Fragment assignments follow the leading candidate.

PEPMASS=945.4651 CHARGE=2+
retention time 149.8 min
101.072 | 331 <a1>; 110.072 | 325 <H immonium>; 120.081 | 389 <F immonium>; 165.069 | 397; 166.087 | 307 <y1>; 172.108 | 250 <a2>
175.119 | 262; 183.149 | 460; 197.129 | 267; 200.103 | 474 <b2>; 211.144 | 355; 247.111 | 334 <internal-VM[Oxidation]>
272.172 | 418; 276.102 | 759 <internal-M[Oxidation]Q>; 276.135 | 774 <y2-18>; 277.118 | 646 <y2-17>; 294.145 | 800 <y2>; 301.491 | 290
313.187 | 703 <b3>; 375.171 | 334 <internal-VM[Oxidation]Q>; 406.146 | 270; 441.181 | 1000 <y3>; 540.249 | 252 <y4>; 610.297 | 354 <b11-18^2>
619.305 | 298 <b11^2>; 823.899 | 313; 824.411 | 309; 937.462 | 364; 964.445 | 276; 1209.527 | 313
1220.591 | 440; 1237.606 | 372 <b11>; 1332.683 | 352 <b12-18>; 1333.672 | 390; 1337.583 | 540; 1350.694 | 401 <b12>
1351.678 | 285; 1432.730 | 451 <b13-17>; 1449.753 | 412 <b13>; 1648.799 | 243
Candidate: QALMEQVAHQTIVM[Oxidation]QF, probability 0.90
PTMs: oxidation on M14 | Molecular formula: C82H132N22O25S2 | Precursor mass error: -1.0 ppm | Share of listed intensity explained: 62% | Bonds covered: 7 of 15 | Species: Gallus gallus | Neutral mass: 1888.916 Da

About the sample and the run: The sample: organism: Gallus gallus; fraction: high-pH fraction 7. Protease: trypsin. Tandem mass spectra were obtained on Q Exactive by means of HCD fragmentation.